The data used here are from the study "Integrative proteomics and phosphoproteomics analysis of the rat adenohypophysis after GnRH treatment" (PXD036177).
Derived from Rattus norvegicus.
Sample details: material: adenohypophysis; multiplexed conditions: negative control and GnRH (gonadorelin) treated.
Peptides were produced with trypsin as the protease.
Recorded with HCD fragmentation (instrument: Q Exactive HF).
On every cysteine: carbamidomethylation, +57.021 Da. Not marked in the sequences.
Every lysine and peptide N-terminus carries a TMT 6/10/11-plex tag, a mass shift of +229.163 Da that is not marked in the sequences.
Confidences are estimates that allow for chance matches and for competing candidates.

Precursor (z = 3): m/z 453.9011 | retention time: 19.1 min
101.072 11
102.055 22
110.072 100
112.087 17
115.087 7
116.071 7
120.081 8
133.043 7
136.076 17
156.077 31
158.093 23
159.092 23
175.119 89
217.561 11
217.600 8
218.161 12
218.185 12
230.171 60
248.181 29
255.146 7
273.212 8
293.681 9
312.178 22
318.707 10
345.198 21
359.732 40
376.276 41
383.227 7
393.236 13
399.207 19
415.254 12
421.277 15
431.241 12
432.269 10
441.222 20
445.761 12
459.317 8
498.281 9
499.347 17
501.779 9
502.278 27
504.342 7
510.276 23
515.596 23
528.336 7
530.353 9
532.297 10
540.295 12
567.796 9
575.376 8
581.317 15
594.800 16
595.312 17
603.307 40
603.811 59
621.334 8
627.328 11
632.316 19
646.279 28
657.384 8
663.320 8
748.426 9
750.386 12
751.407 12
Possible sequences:
  WSETSVEHR (firm, 99%)
Modifications: only the fixed ones
Theoretical neutral mass: 1358.6782 Da
Explained intensity: 35%
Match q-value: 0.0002
From protein: Transmembrane 9 superfamily member 1 (Tm9sf1, Q66HF2)
Position in protein: 208-216
Organism: Rattus norvegicus
Neutral mass: 1358.681 Da
Order taken from the database: W1-E3
Peak assignments:
Imm-E	102.055
Imm-H	110.072
Imm-R-NH3	112.087
y1-NH3	158.093
Imm-W	159.092
y1	175.119
cleaved tag	230.171
y2	312.178
y3	441.222
y4	540.295
y5	627.328
b3	632.316